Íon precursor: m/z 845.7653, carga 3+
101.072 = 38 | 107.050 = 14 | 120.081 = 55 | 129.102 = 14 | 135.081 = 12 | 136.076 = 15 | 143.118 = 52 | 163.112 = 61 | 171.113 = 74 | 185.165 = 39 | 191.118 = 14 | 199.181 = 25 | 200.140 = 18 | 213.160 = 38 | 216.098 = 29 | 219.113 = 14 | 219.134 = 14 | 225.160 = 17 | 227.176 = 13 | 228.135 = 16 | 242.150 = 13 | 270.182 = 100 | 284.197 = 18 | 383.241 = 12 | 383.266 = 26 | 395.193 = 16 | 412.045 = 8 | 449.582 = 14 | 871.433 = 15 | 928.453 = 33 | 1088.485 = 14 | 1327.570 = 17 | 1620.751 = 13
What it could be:
#1 GLVLVAFSQYLQQC(+57.02)PFE(+57.02)DHVK (very low)
#2 GLVLVAFSQYLQQC(+57.02)PFED(+57.02)HVK (very low)
Peak assignments (top candidate):
b3	270.182
b2	171.113
F immonium	120.081
a2	143.118
internal LV-CO	185.165
Q immonium	101.072
internal LV	213.160
y7	928.453
internal SQ	216.098
b4	383.266
internal LVA	284.197
y10-NH3	1327.570
Y immonium	136.076
y8	1088.485
internal AF-CO	191.118
y1-H2O	129.102
internal AF	219.113
y12	1620.751
internal LQ	242.150
y3	383.241

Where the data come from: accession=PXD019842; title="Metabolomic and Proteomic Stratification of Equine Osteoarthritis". Sample origin: Equus caballus. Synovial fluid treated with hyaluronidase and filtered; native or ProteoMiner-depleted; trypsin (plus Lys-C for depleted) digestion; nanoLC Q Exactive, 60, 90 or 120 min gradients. Conditions of this sample: material: synovial fluid; extract: native (no depletion). Digestion: trypsin. Instrument | Q Exactive.